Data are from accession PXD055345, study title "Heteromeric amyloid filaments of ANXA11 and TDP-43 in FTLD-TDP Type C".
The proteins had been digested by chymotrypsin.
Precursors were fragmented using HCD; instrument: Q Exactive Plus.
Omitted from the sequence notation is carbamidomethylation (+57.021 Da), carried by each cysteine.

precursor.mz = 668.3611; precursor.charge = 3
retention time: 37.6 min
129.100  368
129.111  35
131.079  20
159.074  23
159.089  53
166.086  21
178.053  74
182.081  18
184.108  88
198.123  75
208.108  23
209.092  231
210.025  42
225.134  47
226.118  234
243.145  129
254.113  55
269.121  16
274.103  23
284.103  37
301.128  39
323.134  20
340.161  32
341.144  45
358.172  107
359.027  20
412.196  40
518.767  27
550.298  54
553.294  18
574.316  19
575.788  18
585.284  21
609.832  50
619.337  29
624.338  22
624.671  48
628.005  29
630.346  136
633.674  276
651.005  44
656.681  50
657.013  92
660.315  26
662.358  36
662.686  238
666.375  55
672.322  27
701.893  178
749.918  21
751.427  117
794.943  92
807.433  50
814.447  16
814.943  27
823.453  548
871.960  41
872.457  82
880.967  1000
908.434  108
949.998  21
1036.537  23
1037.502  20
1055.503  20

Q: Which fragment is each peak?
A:
166.09,y1 +F
226.12,y3^2 +RE
550.30,y4 +V
574.32,y9^2
609.83,y10^2 +A
666.38,y11^2 +I
701.89,y12^2 +A
751.43,y13^2 +V
794.94,y14^2 +S
823.45,y15^2 +G
880.97,y16^2 +D
630.35,y17^3 +K
243.15,b2 +NK
358.17,b3 +D
814.45,y15-18^2
814.94,y15-17^2
871.96,y16-18^2
872.46,y16-17^2
225.13,b2-18
340.16,b3-18
341.14,b3-17
662.36,prec-18^3
662.69,prec-17^3

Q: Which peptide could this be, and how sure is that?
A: NKDGSVAIASKPREVREF
Est. probability: 0.99